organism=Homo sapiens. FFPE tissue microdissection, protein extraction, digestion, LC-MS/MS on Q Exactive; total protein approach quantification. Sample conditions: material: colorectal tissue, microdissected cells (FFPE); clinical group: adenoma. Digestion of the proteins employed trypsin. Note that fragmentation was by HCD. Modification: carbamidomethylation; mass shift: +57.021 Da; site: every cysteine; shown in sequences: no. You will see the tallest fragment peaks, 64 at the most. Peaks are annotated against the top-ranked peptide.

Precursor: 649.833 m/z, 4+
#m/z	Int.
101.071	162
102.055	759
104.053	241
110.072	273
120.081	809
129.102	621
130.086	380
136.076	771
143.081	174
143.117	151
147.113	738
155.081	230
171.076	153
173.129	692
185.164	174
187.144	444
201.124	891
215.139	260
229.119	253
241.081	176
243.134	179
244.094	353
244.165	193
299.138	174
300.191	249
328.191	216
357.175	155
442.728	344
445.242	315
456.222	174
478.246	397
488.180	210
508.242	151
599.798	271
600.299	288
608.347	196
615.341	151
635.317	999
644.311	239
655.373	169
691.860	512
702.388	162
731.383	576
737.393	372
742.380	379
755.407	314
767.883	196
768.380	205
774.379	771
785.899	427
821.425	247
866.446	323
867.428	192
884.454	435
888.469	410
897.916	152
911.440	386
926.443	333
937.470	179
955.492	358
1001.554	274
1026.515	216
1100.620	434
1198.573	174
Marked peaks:
147.113,y1 +K
774.379,y6
911.440,y7 +H
456.222,y7++
1198.573,y10 +SSI
599.798,y10++
635.317,y11++ +A
691.860,y12++ +L
742.380,y13++ +T
785.899,y14++ +S
821.425,y15++ +A
229.119,b2 +EV
328.191,b3 +V
755.407,b7
884.454,b8 +E
442.728,b8++
955.492,b9 +A
478.246,b9++
1026.515,b10 +A
129.102,y1-H2O
130.086,y1-NH3
608.347,b6-H2O
737.393,b7-H2O
866.446,b8-H2O
867.428,b8-NH3
937.470,b9-H2O
102.055,a1
201.124,a2
300.191,a3
143.081,int. AA
187.144,int. TL-CO
215.139,int. TL
101.071,Imm-Q
110.072,Imm-H
600.299,y10++ isotope
Possible peptides:
#1 EVVRAAEEAASTLASSIHPEQCIK - 0.99
PTMs: only the fixed ones
Monoisotopic mass: 2595.2963 Da
Matched intensity: 61%
Cleavages seen: 13 of 23
Protein: CLIP-associating protein 1 (CLASP1, Q7Z460)
Measured neutral mass: 2595.303 Da
Order not shown by the fragments: E1-V2, R4-E7, S15-I17, P19-I23